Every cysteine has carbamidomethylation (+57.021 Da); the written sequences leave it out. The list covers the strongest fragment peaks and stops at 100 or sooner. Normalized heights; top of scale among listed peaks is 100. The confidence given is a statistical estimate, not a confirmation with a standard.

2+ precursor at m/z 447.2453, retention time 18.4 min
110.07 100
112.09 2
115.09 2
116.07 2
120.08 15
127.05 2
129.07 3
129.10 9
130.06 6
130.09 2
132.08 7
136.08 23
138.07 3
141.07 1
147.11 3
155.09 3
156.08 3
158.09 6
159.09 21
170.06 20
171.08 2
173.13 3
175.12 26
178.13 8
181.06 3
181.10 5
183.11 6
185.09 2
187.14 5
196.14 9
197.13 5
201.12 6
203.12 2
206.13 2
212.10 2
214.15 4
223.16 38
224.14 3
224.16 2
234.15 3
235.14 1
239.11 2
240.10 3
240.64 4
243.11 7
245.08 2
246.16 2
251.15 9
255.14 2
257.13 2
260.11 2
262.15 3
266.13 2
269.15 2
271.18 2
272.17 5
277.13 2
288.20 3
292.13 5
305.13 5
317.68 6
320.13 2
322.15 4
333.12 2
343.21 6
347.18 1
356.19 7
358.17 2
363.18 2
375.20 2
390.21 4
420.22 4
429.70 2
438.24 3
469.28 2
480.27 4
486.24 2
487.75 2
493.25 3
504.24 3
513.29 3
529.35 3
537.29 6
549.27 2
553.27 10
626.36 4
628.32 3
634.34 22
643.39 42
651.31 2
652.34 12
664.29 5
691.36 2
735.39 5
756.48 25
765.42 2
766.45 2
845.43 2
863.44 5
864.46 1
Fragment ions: 175.12 -> y(1); 136.08 -> immonium Y; 652.34 -> y(5); 553.27 -> y(4); 158.09 -> y(1)-NH3; 390.21 -> y(3); 214.15 -> a(2); 224.14 -> b(2)-H2O; 438.24 -> precursor-H2O^2; 262.15 -> y(2); 765.42 -> y(6); 112.09 -> immonium R-NH3
Likeliest peptide: QLVYQSR 0.95
Precursor mass error: -0.7 ppm | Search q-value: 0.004 | Protein match: Galectin-3-binding protein (LGALS3BP, Q08380) | Position in protein: 429-435 | Organism: Homo sapiens | Residues the ladder does not order: none

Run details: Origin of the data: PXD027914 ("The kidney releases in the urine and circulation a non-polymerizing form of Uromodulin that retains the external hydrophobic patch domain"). Species sampled: Homo sapiens. Experimental condition: material: urine; method: Orbitrap Exploris 480, FAIMS 3 compensation voltages, 180 min gradient. The digest was prepared with trypsin. Fragmentation used: HCD.